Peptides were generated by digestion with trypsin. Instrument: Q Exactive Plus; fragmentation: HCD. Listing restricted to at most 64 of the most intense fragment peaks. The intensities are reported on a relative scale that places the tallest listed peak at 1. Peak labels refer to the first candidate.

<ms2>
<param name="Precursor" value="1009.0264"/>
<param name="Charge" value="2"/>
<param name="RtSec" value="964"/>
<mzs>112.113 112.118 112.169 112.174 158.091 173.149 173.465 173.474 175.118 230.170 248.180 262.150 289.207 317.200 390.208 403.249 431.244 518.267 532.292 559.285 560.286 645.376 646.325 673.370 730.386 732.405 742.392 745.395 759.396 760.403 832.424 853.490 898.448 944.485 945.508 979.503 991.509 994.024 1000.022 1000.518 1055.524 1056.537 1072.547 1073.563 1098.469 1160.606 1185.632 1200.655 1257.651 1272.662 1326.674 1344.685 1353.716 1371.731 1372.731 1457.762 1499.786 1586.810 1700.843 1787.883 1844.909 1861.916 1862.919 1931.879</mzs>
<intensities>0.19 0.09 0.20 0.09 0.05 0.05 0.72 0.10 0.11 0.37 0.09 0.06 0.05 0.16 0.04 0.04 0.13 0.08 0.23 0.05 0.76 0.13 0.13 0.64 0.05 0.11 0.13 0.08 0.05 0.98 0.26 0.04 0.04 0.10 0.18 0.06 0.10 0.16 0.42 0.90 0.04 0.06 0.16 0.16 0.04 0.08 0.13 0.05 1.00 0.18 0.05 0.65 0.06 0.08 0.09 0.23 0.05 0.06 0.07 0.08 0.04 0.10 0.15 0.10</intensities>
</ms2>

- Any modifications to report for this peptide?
  Yes. Modification list: a TMT 6/10/11-plex tag on the N-terminus.

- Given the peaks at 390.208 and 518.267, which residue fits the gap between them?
  Observed difference: 128.059. Matching residue: glutamine (Q). Residue mass: 128.059.

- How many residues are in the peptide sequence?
  Number of residues: 16.

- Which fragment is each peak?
  175.12 = y_1 +R; 262.15 = y_2 +S; 390.21 = y_3 +Q; 518.27 = y_4 +Q; 646.33 = y_5 +Q; 745.40 = y_6 +V; 832.42 = y_7 +S; 945.51 = y_8 +L; 1073.56 = y_9 +Q; 1160.61 = y_10 +S; 1257.65 = y_11 +P; 1344.69 = y_12 +S; 1457.76 = y_13 +L; 1586.81 = y_14 +E; 1700.84 = y_15 +N; 317.20 = b_1 +(+229.16)-S; 431.24 = b_2 +N; 560.29 = b_3 +E; 673.37 = b_4 +L; 760.40 = b_5 +S; 944.49 = b_7 +PS; 1072.55 = b_8 +Q; 1185.63 = b_9 +L; 1272.66 = b_10 +S; 1371.73 = b_11 +V; 1499.79 = b_12 +Q; 158.09 = y_1-17; 1056.54 = y_9-17; 1326.67 = y_12-18; 742.39 = b_5-18; 1055.52 = b_8-17; 1353.72 = b_11-18; 289.21 = a_1; 403.25 = a_2; 532.29 = a_3; 645.38 = a_4; 732.41 = a_5; 1000.02 = precursor-18^2+; 1000.52 = precursor-17^2+; 230.17 = tag ion; 1372.73 = b_11 iso1

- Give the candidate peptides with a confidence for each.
  1) (+229.16)-SNELSPSQLSVQQQSR (99%)

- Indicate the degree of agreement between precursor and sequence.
  A theoretical m/z of 1009.0292 puts the error at -2.8 ppm.